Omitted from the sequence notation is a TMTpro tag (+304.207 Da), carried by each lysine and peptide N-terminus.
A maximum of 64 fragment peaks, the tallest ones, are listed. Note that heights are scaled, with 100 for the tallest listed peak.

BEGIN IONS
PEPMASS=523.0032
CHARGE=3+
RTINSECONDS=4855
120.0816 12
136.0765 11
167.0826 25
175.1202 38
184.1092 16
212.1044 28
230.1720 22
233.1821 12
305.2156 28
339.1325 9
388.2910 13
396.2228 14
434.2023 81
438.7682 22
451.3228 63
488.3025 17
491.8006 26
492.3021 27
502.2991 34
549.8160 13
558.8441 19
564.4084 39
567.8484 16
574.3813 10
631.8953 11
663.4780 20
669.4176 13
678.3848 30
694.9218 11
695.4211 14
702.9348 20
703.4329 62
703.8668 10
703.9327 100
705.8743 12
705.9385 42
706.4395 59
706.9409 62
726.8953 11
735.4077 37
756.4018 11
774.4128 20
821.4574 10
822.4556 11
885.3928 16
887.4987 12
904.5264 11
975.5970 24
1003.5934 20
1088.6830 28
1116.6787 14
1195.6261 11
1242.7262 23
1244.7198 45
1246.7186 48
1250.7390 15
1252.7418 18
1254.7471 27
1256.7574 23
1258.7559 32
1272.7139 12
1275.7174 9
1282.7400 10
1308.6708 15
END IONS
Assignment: DRAGSIVLK
Match confidence: very high, 99%
PTMs: only the fixed ones | Formula: C57[13C]14H125N15[15N]4O19 | Calculated monoisotopic mass: 1565.9750 Da | Precursor mass error: +8.1 ppm | Bond coverage: 5 of 8 | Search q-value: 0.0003 | Organism: Mus musculus | Order not fixed by the main ion series: R2-S5
Labelled peaks: 305.2156 -> tag ion | 396.2228 -> b(5)++ | 451.3228 -> y(1)+ | 502.2991 -> b(7)++ | 558.8441 -> b(8)++ | 564.4084 -> y(2)+ | 574.3813 -> y(8)++ | 663.4780 -> y(3)+ | 774.4128 -> b(5)-NH3+ | 887.4987 -> b(6)-NH3+ | 904.5264 -> b(6)+ | 975.5970 -> a(7)+ | 1003.5934 -> b(7)+ | 1088.6830 -> a(8)+ | 1116.6787 -> b(8)+

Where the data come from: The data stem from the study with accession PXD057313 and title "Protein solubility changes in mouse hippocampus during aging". The sample was taken from Mus musculus. Experimental condition: run type: fraction series; material: hippocampus; fraction: 1. The proteins had been digested by trypsin. MS2 spectra: HCD, acquired on Orbitrap Exploris 480.